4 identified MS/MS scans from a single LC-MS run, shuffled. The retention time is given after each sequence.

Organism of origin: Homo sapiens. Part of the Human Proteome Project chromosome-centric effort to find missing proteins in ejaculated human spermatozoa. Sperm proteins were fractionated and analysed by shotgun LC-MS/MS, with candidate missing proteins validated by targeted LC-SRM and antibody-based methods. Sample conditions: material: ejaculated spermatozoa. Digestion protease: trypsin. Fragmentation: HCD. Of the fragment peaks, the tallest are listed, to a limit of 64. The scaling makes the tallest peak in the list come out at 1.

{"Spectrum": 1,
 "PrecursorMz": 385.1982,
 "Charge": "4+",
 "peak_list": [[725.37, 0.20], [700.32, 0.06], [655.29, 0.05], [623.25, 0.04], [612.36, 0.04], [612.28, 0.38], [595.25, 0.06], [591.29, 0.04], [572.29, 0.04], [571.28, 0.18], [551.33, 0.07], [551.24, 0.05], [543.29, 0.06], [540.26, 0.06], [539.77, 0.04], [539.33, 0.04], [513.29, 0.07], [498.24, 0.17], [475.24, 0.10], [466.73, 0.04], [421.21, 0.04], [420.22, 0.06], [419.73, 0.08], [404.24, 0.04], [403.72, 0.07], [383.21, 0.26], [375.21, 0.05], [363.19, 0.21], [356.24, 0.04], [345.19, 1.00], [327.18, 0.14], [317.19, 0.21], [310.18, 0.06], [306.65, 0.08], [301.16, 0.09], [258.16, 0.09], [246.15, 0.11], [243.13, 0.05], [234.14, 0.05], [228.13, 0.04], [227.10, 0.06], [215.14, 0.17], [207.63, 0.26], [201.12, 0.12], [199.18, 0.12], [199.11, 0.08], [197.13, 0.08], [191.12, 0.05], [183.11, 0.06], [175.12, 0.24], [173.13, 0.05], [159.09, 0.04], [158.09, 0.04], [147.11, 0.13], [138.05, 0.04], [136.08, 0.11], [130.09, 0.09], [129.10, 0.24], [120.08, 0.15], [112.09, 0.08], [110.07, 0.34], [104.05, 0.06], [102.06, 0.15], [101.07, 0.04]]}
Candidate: RTSPEELLNDHAR
Certainty: very high, 99%
Other contenders: none in contention
Fragment assignments:
ion	m/z
immonium E	102.06
immonium H	110.07
immonium R-NH3	112.09
y1-NH3	158.09
y1	175.12
PE-CO internal	199.11
EL-CO internal	215.14
PE internal	227.10
LN internal	228.13
EL internal	243.13
y2	246.15
b2	258.16
y5++	306.65
a3	317.19
b3-H2O	327.18
b3	345.19
y6++	363.19
y3	383.21
y7++	419.73
y8-H2O++	475.24
y4	498.24
y9-H2O++	539.77
a5	543.29
b5	571.28
y5-NH3	595.25
y5	612.28
b6	700.32
y6	725.37
RT: 27.8 min

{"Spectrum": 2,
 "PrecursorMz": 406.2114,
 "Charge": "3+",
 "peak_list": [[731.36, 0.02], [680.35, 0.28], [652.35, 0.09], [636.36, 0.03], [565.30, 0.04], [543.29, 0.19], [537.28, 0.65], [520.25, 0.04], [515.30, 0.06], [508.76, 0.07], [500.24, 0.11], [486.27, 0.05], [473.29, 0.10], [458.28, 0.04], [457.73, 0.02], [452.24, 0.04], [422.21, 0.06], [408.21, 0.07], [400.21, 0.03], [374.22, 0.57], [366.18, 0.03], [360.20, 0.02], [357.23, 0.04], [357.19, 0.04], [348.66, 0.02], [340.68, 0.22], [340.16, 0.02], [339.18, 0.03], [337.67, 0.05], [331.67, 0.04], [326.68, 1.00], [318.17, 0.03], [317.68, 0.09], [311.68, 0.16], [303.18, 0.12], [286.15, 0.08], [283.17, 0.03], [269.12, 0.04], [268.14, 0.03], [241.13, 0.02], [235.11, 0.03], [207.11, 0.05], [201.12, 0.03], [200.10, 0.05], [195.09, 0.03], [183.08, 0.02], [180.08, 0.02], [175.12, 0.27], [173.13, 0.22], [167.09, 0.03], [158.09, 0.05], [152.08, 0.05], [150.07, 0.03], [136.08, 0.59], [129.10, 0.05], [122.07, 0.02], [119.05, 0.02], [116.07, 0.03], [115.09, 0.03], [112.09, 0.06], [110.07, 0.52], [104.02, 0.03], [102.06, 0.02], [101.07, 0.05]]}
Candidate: SLREGHYAQR
Certainty: very high, 99%
Other contenders: none in contention
Fragment assignments:
ion	m/z
immonium Q	101.07
immonium E	102.06
immonium H	110.07
immonium R-NH3	112.09
immonium Y	136.08
y1-NH3	158.09
GH-CO internal	167.09
a2	173.13
y1	175.12
GH internal	195.09
AQ internal	200.10
b2	201.12
YA-CO internal	207.11
YA internal	235.11
y2-NH3	286.15
y2	303.18
b6-H2O++	331.67
y5++	337.67
b6++	340.68
y3-NH3	357.19
b3	357.23
y6++	366.18
y3	374.22
p-H2O+++	400.21
b7++	422.21
b8++	457.73
b4	486.27
y8-NH3++	500.24
y8++	508.76
a5	515.30
y4-NH3	520.25
y4	537.28
b5	543.29
y9++	565.30
a6	652.35
b6	680.35
y6	731.36
RT: 6.4 min

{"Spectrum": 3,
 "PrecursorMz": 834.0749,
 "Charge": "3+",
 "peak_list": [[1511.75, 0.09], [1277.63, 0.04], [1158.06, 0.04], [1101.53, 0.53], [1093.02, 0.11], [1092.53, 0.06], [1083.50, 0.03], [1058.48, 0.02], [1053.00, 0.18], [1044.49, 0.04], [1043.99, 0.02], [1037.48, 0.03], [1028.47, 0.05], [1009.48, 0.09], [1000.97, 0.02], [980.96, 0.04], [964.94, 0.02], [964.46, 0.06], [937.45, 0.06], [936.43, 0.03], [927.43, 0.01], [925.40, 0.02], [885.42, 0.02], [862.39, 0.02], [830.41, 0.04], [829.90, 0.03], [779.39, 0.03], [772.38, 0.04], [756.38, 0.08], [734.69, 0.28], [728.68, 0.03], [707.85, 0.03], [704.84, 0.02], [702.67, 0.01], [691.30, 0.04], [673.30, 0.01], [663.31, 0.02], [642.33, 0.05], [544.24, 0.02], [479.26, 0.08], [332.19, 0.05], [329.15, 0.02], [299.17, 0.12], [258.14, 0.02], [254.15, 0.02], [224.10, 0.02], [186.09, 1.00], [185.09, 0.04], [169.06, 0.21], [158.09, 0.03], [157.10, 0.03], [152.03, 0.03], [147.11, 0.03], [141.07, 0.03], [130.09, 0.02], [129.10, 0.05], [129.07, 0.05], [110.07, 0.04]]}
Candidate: GQLPSGSSQFPHGQKGQHYFGQK
Certainty: very high, 99%
Other contenders: none in contention
Fragment assignments:
ion	m/z
immonium H	110.07
y1-H2O	129.10
y1-NH3	130.09
y1	147.11
PS-CO internal	157.10
a2	158.09
b2-NH3	169.06
PS internal	185.09
b2	186.09
y2-NH3	258.14
b3	299.17
PSGS internal	329.15
y3	332.19
y4	479.26
PSGSSQ internal	544.24
y5	642.33
b14++	704.84
y12++	707.85
y20+++	734.69
y13++	756.38
y21+++	772.38
y6	779.39
y14++	829.90
y14++ 13C	830.41
y15-NH3++	885.42
y16++	937.45
y8	964.46
y17++	980.96
y18-NH3++	1000.97
y18++	1009.48
y19-H2O++	1043.99
y19-NH3++	1044.49
y19++	1053.00
y20-NH3++	1093.02
y20++	1101.53
y21++	1158.06
y11	1277.63
y13	1511.75
RT: 30.5 min

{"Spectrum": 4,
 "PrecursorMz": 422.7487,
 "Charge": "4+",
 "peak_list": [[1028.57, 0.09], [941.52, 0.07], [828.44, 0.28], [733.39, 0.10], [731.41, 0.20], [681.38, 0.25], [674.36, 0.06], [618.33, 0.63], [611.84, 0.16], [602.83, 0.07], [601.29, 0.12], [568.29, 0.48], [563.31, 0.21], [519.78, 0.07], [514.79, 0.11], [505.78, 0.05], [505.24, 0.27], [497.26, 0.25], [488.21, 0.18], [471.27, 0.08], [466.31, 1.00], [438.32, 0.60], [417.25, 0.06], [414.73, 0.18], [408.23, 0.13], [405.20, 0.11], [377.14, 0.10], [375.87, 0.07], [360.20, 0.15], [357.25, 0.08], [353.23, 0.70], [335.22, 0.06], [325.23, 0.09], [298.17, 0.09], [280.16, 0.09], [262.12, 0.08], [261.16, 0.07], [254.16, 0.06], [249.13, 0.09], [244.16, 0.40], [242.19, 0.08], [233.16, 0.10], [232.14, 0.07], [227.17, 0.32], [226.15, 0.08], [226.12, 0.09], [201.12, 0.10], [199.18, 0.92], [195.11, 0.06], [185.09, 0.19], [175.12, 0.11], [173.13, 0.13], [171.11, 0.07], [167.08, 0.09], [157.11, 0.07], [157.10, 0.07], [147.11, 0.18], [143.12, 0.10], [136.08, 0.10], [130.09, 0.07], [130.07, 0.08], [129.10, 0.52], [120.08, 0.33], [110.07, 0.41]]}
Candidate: RPVIPPSIFIAHQGR
Certainty: very high, 99%
Other contenders: none in contention
Fragment assignments:
ion	m/z
immonium H	110.07
immonium F	120.08
PS-CO internal	157.10
y1-H2O	157.11
PS-H2O internal	167.08
SI-CO internal	173.13
y1	175.12
PS internal	185.09
PP internal	195.11
SI internal	201.12
y2	232.14
IF-CO internal	233.16
y4++	249.13
b2	254.16
IF internal	261.16
PSI-H2O internal	280.16
PSI internal	298.17
a3	325.23
b3-H2O	335.22
b3	353.23
y3	360.20
y10+++	375.87
y11+++	408.23
y7++	414.73
a4	438.32
b4	466.31
y8++	471.27
y4	497.26
y9-H2O++	505.78
y9++	514.79
y10++	563.31
y5	568.29
y11-H2O++	602.83
y11++	611.84
y6	681.38
y7	828.44
y8	941.52
y9	1028.57
RT: 54.0 min